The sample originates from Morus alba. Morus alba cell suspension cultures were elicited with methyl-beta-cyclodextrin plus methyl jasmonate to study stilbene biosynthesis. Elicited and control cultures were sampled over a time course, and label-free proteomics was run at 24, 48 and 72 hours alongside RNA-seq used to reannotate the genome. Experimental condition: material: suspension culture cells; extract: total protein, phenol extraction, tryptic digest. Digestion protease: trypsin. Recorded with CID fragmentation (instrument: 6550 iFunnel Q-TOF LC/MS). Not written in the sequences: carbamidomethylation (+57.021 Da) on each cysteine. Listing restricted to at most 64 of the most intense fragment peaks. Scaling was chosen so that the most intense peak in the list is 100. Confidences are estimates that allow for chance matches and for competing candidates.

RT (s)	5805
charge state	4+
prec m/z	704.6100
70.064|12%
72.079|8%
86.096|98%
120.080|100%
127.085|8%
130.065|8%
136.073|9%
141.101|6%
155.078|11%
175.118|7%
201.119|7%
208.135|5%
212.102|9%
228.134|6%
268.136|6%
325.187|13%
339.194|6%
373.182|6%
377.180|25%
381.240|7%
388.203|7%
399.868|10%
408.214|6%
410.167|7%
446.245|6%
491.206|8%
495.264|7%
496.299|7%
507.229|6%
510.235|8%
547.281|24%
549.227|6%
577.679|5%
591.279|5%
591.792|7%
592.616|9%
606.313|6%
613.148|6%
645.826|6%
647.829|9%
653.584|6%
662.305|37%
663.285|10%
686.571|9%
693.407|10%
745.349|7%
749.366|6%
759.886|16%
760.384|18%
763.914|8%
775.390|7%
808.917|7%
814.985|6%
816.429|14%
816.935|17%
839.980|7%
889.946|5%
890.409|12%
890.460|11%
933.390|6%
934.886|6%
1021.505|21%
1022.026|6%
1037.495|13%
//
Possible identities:
- NPIQEYQVAHIPGALFFDIDGISDR (almost certain, 99%)
PTMs: none
Mass error: +4.7 ppm
Matched intensity: 62%
Source protein: Sulfurtransferase (L484_003021, W9R534)
Protein positions: 112-136
Assignments: imm F 120.080; imm L/I 86.096; y6 662.305; y3 377.180; y5 547.281; b14²⁺ iso1 760.384; b15²⁺ iso1 816.935; b14²⁺ 759.886; b15²⁺ 816.429; b3 325.187; y9 1037.495; imm P 70.064; y8 890.409; imm Y 136.073; b2 212.102; y9-H2O²⁺ 510.235; imm V 72.079; internal FFD 410.167; y1 175.118; b6 745.349; y7 775.390; y7²⁺ 388.203; internal QEYQ 549.227; internal QV 228.134